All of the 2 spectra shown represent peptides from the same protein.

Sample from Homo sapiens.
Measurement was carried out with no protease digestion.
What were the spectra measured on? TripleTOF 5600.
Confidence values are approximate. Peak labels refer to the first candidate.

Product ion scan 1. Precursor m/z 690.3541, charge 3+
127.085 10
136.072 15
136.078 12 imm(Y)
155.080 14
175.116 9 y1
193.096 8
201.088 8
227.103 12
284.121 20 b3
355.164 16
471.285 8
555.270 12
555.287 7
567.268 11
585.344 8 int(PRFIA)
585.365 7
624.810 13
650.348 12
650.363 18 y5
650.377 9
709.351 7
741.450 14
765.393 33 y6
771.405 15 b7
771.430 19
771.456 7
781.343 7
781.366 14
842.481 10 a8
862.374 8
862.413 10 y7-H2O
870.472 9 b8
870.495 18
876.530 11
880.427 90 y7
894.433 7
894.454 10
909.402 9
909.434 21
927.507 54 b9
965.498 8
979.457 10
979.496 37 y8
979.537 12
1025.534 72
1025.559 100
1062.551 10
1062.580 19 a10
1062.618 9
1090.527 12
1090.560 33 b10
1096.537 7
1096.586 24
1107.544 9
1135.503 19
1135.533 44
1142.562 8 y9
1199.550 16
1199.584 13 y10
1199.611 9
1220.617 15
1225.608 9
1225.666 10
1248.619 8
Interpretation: GEPRFIAVGYVDDTQFVR
Certainty: 99%
Also possible: nothing close

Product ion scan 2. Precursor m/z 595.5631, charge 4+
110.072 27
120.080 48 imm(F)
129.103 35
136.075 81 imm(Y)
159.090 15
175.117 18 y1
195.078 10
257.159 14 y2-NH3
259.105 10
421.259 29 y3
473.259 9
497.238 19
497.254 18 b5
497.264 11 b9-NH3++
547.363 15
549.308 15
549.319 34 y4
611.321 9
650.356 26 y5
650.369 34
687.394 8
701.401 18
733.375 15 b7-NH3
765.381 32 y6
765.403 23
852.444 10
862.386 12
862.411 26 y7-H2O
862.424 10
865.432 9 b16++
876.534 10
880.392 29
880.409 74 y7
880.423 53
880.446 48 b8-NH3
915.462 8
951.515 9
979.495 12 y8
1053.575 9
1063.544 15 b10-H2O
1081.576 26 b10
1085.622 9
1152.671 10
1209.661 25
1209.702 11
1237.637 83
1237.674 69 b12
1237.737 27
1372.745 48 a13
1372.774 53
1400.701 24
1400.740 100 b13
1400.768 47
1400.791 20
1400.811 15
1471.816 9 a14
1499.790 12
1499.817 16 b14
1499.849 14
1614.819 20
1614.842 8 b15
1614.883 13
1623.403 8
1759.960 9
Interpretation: PGRGEPRFIAVGYVDDTQFVR
Certainty: 98%
Also possible: nothing close

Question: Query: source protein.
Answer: HLA class I histocompatibility antigen, A alpha chain (HLA-A, P04439).

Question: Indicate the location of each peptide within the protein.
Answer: PGRGEPRFIAVGYVDDTQFVR (39-59), GEPRFIAVGYVDDTQFVR (42-59).

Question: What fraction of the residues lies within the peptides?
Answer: 21 of its 365 residues (6%).